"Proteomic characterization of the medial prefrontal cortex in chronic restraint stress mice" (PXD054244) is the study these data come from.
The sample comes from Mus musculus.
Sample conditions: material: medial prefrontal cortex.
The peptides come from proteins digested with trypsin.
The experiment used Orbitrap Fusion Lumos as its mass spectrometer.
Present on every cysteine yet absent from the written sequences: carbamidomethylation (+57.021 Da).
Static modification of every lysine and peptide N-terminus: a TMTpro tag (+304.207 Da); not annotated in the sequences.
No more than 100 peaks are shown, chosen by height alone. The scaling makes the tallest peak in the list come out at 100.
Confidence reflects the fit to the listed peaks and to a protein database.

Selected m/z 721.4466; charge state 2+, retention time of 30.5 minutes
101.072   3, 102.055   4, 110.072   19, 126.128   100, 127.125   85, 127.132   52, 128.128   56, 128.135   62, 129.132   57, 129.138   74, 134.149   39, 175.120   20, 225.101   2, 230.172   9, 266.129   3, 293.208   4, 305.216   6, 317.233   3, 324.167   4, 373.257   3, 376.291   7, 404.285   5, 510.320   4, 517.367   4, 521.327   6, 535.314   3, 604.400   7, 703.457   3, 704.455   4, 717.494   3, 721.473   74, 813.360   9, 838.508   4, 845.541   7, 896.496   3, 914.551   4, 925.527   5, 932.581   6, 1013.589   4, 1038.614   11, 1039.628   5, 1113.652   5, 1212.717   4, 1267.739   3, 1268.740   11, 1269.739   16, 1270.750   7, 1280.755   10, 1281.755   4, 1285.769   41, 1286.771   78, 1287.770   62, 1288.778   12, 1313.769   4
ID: VLSIQSHVVR
Reliability: 99%
Theoretical neutral mass: 1440.8737 Da
Precursor error: +3.4 ppm
Measured neutral mass: 1440.879 Da
Assignments:
* 101.072 = imm Q
* 110.072 = imm H
* 126.128 = tag reporter
* 127.125 = tag reporter
* 127.132 = tag reporter
* 128.128 = tag reporter
* 128.135 = tag reporter
* 129.132 = tag reporter
* 129.138 = tag reporter
* 134.149 = tag reporter
* 175.120 = y1
* 305.216 = cleaved tag
* 324.167 = int SHV
* 373.257 = y3
* 376.291 = a1
* 404.285 = b1
* 510.320 = y4
* 517.367 = b2
* 535.314 = b7++
* 604.400 = b3
* 717.494 = b4
* 838.508 = y7
* 845.541 = b5
* 914.551 = b6-H2O
* 925.527 = y8
* 932.581 = b6
* 1038.614 = y9